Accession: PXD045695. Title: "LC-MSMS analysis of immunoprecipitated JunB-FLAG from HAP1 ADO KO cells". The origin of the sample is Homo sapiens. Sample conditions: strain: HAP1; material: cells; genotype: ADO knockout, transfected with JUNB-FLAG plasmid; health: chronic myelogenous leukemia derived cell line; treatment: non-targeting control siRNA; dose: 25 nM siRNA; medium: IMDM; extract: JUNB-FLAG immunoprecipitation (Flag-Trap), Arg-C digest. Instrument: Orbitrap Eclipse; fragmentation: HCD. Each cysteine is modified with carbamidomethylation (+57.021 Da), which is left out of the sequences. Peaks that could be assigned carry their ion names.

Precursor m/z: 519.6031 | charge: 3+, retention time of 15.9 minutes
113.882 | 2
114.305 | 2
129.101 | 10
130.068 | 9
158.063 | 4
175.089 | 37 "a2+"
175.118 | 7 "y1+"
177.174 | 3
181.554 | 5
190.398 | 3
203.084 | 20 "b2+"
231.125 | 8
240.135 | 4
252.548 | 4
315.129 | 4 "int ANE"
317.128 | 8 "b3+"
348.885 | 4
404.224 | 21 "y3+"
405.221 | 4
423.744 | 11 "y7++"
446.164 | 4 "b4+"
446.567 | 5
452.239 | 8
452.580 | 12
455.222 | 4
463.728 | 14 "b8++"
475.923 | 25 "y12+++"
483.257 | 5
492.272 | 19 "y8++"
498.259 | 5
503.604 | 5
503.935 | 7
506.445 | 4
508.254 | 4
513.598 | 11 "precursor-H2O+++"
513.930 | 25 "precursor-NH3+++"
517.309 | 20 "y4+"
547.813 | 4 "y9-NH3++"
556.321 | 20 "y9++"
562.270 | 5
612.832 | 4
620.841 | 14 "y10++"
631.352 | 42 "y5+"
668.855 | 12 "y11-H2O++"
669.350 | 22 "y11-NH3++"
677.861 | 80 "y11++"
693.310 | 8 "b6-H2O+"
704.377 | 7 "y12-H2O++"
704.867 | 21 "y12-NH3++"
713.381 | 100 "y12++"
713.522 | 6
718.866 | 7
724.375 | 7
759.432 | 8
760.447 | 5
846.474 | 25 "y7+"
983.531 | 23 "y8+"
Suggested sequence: MANEKHSKNITQR
Certainty: confident
Other candidates: none found
Mods: none
Calculated mass: 1555.7889 Da
Mass error: -0.9 ppm
Bond coverage: 10 of 12
Neutral mass: 1555.787 Da